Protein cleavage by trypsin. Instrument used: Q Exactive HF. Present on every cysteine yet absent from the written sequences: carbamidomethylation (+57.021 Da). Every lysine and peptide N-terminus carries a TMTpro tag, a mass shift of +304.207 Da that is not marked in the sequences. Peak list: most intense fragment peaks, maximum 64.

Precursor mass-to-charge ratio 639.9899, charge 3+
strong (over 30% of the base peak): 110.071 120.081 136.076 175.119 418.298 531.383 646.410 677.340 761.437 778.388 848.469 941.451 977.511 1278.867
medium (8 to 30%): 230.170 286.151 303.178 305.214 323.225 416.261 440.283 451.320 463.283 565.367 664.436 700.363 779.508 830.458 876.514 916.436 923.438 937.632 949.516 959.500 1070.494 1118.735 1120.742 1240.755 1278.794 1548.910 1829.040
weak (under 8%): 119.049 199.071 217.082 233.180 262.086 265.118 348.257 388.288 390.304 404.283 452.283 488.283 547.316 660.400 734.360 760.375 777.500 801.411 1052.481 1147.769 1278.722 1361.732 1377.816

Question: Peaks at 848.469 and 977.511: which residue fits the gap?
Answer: Gap 129.042: glutamate (E), residue mass 129.043.

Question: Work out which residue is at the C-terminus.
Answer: It is arginine (R).

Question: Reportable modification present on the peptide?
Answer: No reportable modification.

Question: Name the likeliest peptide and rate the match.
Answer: LLDDSEYTCTIQR - 0.99

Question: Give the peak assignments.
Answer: 175.119 y1+; 303.178 y2+; 416.261 y3+; 677.340 y5+; 778.388 y6+; 941.451 y7+; 1070.494 y8+; 418.298 b1+; 531.383 b2+; 646.410 b3+; 761.437 b4+; 848.469 b5+; 977.511 b6+; 286.151 y2-NH3+; 760.375 y6-H2O+; 923.438 y7-H2O+; 1052.481 y8-H2O+; 830.458 b5-H2O+; 959.500 b6-H2O+; 390.304 a1+; 949.516 a6+; 199.071 internal SE-H2O; 217.082 internal SE; 262.086 internal TC; 265.118 internal YT; 136.076 imm(Y); 305.214 tag ion

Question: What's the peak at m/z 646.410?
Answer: The m/z 646.410 peak is b3+, meaning the first 3 residues (LLD), charge 1+.